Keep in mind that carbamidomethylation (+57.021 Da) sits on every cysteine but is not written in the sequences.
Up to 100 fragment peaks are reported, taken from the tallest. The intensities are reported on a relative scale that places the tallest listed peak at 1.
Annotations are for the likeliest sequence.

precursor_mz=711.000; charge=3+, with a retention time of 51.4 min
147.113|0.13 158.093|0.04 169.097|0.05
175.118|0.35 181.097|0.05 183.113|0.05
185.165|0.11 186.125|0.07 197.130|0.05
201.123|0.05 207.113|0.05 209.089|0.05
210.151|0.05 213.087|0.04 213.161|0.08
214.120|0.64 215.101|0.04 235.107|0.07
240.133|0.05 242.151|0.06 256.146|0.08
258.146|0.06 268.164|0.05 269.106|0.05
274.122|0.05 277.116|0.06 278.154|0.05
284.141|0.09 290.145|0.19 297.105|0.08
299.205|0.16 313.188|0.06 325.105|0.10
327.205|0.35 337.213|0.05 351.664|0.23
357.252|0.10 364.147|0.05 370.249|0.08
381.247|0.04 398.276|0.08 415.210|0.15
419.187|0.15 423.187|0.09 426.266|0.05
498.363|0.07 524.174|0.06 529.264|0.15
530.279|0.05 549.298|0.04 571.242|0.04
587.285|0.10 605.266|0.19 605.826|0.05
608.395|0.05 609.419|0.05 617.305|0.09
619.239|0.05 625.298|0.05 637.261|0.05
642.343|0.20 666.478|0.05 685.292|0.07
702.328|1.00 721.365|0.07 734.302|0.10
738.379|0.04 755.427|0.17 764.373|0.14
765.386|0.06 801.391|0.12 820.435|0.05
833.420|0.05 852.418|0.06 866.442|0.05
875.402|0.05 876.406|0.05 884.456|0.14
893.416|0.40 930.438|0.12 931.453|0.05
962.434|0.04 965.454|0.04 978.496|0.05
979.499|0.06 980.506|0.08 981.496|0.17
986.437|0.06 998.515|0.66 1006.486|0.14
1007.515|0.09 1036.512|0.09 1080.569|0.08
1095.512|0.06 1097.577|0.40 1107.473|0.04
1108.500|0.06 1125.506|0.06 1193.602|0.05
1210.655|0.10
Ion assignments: nothing assigned
Top hit: unknown

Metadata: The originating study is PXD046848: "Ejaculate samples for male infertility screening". The sample originates from Homo sapiens. The study compares the proteome of whole ejaculate with the proteomes of seminal plasma and spermatozoa separated from the same ejaculate. The aim is to judge whether ejaculate can serve as a simple specimen for protein markers of male fertility. Semen came from three healthy normozoospermic fertile donors; each fraction was measured by label-free shotgun proteomics with technical replicate injections. The sample: material: seminal plasma; clinical group: healthy normozoospermic fertile. The digesting enzyme was trypsin. Recorded on Q Exactive HF.